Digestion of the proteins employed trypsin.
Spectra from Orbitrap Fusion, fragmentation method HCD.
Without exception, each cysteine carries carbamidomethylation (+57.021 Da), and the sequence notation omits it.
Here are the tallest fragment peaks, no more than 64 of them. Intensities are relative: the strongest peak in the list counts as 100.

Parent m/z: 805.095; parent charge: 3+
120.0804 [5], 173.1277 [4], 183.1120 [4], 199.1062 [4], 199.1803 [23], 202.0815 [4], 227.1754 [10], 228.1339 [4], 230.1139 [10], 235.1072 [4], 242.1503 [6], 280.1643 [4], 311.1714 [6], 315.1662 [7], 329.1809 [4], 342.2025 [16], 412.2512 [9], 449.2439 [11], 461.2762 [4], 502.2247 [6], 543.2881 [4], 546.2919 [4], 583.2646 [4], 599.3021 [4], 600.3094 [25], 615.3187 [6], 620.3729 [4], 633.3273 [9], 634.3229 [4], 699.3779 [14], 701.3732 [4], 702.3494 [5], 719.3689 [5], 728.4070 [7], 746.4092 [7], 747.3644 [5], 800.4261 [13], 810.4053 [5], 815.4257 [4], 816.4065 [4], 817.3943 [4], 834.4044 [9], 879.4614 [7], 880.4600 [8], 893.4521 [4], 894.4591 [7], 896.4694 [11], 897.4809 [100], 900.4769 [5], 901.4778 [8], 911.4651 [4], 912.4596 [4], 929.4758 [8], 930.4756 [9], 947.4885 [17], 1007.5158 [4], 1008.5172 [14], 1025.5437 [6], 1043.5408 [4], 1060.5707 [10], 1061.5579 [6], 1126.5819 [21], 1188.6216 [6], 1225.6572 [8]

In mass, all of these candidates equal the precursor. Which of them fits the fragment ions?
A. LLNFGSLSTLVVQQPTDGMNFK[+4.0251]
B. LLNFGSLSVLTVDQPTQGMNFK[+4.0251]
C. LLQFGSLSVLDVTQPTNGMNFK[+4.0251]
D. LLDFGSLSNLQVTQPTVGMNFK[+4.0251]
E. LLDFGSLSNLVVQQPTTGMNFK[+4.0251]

D; LLDFGSLSNLQVTQPTVGMNFK[+4.0251]. b and y ions with a match: 4 for A, 4 for B, 5 for C, 18 for D and 10 for E.

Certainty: very high, 99%
Peak annotations: immonium F at 120.0804, internal PT at 199.1062, a2 at 199.1803, internal SN at 202.0815, b2 at 227.1754, internal NL at 228.1339, internal TQ at 230.1139, internal LQ at 242.1503, internal QVT-H2O at 311.1714, internal LSN at 315.1662, internal QVT at 329.1809, b3 at 342.2025, y3 at 412.2512, y8 2+ at 449.2439, y4 at 543.2881, b5 at 546.2919, y5 at 600.3094, b6-H2O at 615.3187, b6 at 633.3273, y6 at 699.3779, b7-H2O at 728.4070, b7 at 746.4092, y7 at 800.4261, b8-H2O at 815.4257, y8-H2O at 879.4614, y8-NH3 at 880.4600, y8 at 897.4809, b9-H2O at 929.4758, b9-H2O iso1 at 930.4756, b9 at 947.4885, y9-H2O at 1007.5158, y9-NH3 at 1008.5172, y9 at 1025.5437, b10-NH3 at 1043.5408, b10 at 1060.5707, y10 at 1126.5819, b11 at 1188.6216, y11 at 1225.6572